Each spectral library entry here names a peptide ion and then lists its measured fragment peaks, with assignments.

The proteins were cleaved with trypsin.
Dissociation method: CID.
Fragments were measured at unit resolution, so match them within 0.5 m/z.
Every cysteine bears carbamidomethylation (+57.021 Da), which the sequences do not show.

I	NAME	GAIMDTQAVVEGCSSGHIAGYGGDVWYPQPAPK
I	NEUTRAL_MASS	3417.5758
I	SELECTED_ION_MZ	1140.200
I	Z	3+
(637.2,59.5) "y(6)"
(768.1,22.2) "y(14)²⁺"
(800.2,68.4) "y(7)"
(801.1,31.8) "y(7) iso1"
(887.1,22.7) "b(9)"
(986.2,64.5) "y(8) or b(10)"
(987.1,39.8)
(1023.7,21.2)
(1044.3,42.9)
(1053.0,24.5) "b(21)²⁺"
(1086.7,40.4)
(1109.0,24.8)
(1117.2,28.3)
(1119.0,20.5)
(1122.9,49.5)
(1123.9,41.8)
(1152.8,75.4) "y(22)²⁺"
(1153.8,21.9)
(1216.8,68.3) "b(25)²⁺ or y(23)²⁺"
(1217.7,100.0)
(1218.7,31.8)
(1266.4,58.9) "y(24)²⁺"
(1267.3,59.7)
(1310.2,59.5) "b(26)²⁺"
(1311.1,51.7)
(1314.2,25.9) "y(12) or b(13)-H2O"
(1315.4,29.5) "b(13)-NH3"
(1316.4,54.6) "y(25)²⁺"
(1351.5,32.5) "y(26)²⁺"
(1352.2,38.6)
(1378.4,25.0)
(1391.5,81.2) "b(27)²⁺"
(1392.2,66.7)
(1393.0,22.3)
(1416.9,21.3)
(1467.1,31.5)
(1503.8,23.9) "b(29)²⁺"
(1523.7,47.3) "y(29)²⁺"
(1588.0,33.6) "b(31)²⁺"
(1589.0,69.7) "y(30)²⁺"
Certainty: confident, 99%

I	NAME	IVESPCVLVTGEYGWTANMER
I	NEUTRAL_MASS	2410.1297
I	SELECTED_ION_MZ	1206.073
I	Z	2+
(620.1,23.3) "y(5)"
(721.1,56.8) "y(6)"
(898.2,29.4) "b(8)"
(907.1,23.4) "y(7)"
(964.1,63.2) "y(8)"
(965.1,38.8) "y(8) iso1"
(991.8,93.6) "y(17)²⁺"
(992.6,34.4)
(997.2,42.7) "b(9)"
(998.2,34.7) "b(9) iso1"
(1035.3,63.3) "y(18)²⁺"
(1098.2,29.6) "b(10)"
(1100.3,43.9)
(1127.2,46.7) "y(9)"
(1128.2,38.0) "y(9) iso1"
(1142.4,97.0)
(1143.3,47.8)
(1173.9,22.2)
(1175.4,35.4)
(1176.7,21.5)
(1179.5,27.8)
(1182.8,32.3)
(1184.8,33.8)
(1187.7,35.3)
(1188.5,38.8)
(1189.4,42.9)
(1256.2,21.8) "y(10)"
(1313.2,74.4) "y(11)"
(1314.2,62.1) "y(11) iso1"
(1315.2,27.1)
(1414.2,100.0) "y(12)"
(1415.2,85.0) "y(12) iso1"
(1416.1,59.5)
(1417.1,22.8)
(1513.3,29.6) "y(13)"
(1514.2,40.7)
(1515.1,23.6)
(1626.2,36.6)
(1627.3,40.3)
(1691.3,23.0)
Certainty: confident, 99%